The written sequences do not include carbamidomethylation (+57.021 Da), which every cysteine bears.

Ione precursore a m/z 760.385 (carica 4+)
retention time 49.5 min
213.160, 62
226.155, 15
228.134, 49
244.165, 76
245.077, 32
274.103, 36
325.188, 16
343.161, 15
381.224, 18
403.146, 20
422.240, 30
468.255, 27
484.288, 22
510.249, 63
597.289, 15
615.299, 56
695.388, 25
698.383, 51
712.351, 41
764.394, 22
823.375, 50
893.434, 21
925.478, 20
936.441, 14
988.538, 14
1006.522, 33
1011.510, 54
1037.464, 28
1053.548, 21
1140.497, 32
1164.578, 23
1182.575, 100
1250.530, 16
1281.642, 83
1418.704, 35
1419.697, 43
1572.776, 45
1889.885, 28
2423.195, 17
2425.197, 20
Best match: IVSADEPPINLNDEIHVEQTENISHPK, 0.99
Modifications: none | Calculated mass: 3037.4993 Da | Matched intensity: 62% | Bond coverage: 12 of 26 | Precursor neutral mass: 3037.511 Da | Order not fixed by the main ion series: I1-V2, S3-E6, P8-L11, N12-I15, E18-Q19, T20-E21, N22-I23, P26-K27
Ions assigned: y_2 = 244.165; y_3 = 381.224; y_4 = 468.255; y_6 = 695.388; y_8 = 925.478; y_10 = 1182.575; y_11 = 1281.642; y_12 = 1418.704; y_16 = 1889.885; b_2 = 213.160; b_6 = 615.299; b_7 = 712.351; y_2-H2O = 226.155; y_16-H2O²⁺ = 936.441; b_6-H2O = 597.289; int IN = 228.134; int DE = 245.077; int SAD = 274.103; int PIN = 325.188; int LND = 343.161; int SADE = 403.146; int PPIN = 422.240; y_12 M+1 = 1419.697

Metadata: Taxon: Schistosoma mansoni. Recorded for this sample: material: esophageal fragment; time: adult, 45 days after mouse infection. The digesting enzyme was trypsin.